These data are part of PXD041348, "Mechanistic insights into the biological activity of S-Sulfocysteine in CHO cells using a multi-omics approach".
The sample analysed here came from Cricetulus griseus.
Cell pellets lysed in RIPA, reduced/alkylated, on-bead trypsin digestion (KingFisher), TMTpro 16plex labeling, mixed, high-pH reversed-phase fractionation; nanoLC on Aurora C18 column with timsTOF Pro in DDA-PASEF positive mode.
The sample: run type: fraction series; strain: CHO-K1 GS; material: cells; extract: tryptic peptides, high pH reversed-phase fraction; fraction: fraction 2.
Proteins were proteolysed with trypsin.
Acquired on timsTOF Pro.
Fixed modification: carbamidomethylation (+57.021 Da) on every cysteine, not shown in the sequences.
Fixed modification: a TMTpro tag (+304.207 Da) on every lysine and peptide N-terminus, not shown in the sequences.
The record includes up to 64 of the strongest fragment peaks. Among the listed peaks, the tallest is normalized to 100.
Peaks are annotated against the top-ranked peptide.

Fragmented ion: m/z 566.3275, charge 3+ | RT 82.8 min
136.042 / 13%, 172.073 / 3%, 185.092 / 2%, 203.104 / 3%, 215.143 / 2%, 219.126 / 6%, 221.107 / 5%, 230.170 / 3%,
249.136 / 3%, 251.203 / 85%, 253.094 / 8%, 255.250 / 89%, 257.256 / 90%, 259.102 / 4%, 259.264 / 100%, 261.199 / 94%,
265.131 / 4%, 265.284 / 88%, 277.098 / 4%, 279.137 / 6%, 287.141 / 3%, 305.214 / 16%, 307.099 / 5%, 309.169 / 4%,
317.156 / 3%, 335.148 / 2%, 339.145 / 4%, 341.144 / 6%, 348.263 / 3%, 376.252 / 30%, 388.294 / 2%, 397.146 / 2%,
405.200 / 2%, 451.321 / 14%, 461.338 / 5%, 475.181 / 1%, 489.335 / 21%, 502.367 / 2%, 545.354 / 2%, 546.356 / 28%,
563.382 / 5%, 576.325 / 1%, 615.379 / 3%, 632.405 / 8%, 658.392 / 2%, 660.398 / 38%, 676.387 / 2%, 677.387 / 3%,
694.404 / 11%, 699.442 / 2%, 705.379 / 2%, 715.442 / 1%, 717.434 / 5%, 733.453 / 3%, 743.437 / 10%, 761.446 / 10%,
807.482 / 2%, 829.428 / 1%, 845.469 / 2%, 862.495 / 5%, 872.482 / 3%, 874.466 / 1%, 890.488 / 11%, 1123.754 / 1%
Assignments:
| m/z | ion |
|---|---|
| 305.214 | intact tag |
| 376.252 | b1 |
| 451.321 | y1 |
| 461.338 | a2 |
| 489.335 | b2 |
| 546.356 | b3 |
| 632.405 | a4 |
| 660.398 | b4 |
| 676.387 | y3-H2O |
| 694.404 | y3 |
| 733.453 | a5 |
| 743.437 | b5-H2O |
| 761.446 | b5 |
| 807.482 | y4 |
| 862.495 | a6 |
| 872.482 | b6-H2O |
| 890.488 | b6 |
Putative peptide: AIGNTELENK (99%)
Chemical formula: C61[13C]14H127N15[15N]4O24
Mass error: -2.7 ppm
Share of listed intensity explained: 24%
Bond coverage: 8 of 9
Observed mass: 1695.961 Da
Residues the ladder does not order: E8-N9